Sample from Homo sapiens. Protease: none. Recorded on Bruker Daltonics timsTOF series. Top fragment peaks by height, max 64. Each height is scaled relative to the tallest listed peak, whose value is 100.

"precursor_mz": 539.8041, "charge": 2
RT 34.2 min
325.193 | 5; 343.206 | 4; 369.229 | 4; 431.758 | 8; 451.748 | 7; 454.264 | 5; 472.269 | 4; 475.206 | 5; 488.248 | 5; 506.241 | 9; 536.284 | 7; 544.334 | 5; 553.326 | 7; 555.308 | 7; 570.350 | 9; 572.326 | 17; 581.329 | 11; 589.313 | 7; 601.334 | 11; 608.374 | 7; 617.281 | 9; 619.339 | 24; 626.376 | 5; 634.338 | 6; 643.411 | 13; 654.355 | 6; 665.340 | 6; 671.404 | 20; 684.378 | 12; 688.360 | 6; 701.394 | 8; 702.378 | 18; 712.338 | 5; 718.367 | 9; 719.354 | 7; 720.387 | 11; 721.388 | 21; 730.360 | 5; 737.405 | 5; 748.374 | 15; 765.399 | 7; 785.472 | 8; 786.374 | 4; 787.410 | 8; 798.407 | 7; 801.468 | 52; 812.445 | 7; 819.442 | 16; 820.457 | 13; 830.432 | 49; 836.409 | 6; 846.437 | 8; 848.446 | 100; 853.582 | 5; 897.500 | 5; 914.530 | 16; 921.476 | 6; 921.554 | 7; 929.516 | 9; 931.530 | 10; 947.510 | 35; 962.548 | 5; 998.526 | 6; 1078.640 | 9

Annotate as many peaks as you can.
  472.269 ETKI internal
  488.248 b4-H2O
  601.334 b5-H2O
  619.339 b5
  702.378 b6-H2O
  720.387 b6
  785.472 y7-NH3
  820.457 a7
  830.432 b7-H2O
  848.446 b7
  929.516 b8-H2O
  931.530 y8
  947.510 b8

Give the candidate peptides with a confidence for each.
FETKITQVL (confident)

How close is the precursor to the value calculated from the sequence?
Theoretical m/z = 539.8108, thus error = -12.4 ppm.